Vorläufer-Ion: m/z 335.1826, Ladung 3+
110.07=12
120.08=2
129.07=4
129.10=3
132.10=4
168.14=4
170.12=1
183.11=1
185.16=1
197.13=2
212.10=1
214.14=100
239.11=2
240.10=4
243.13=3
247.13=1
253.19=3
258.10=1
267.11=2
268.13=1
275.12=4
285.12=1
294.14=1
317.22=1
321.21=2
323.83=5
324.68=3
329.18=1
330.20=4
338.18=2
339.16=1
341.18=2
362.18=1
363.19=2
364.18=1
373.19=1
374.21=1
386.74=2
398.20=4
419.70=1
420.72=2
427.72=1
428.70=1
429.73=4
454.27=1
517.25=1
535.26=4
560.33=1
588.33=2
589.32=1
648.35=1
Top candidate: QQVLHHEL
Chance of being right: 0.99
Other candidates: -
PTMs: none; Chemical formula: C44H70N14O13; Monoisotopic mass: 1002.5247 Da; Precursor mass error: +1.3 ppm; Intensity explained: 25%; Neutral mass: 1002.526 Da; Stretches of unproven order: H6-E7
Peak assignments: imm H = 110.07; y7-NH3++ = 429.73; y4 = 535.26; y1 = 132.10; y3 = 398.20; b2-NH3 = 240.10; y2-H2O = 243.13; y5++ = 324.68; b3-H2O = 338.18; b6-H2O++ = 363.19; b2-H2O = 239.11; b5-H2O = 588.33; b3-NH3 = 339.16; y4-H2O = 517.25; b7-H2O++ = 427.72; y6++ = 374.21; y5 = 648.35; precursor-H2O+++ = 329.18; y4++ = 268.13

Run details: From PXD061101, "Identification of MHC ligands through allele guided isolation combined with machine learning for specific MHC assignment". Source species: Homo sapiens. Sample conditions: strain: LP-1; material: cell line MHC class I immunopeptides; extract: 50% acetonitrile C18 elution. The experiment did not involve protease digestion of the sample. Run on Q Exactive, fragmented with HCD.